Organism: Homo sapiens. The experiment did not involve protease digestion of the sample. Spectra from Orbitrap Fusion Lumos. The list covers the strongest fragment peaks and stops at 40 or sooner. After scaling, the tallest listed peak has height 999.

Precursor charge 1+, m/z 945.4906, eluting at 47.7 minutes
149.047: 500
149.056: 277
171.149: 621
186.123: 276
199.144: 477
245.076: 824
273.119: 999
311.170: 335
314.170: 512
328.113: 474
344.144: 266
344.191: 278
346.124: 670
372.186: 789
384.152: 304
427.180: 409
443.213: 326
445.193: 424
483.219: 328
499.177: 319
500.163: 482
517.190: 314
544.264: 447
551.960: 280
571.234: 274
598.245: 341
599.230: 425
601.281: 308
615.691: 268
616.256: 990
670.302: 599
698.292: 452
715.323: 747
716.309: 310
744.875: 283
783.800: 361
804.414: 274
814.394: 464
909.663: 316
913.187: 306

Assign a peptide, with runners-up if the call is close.
VVDETGNVL
ID confidence: high, 99%
Next best: -

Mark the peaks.
171.15 = a2 | 199.14 = b2 | 273.12 = internal-TGN | 314.17 = b3 | 328.11 = internal-DET-18 | 344.14 = internal-VDE | 346.12 = internal-DET | 372.19 = internal-TGNV | 443.21 = b4 | 445.19 = internal-VDET | 544.26 = b5 | 601.28 = b6 | 698.29 = b7-17 | 715.32 = b7 | 814.39 = b8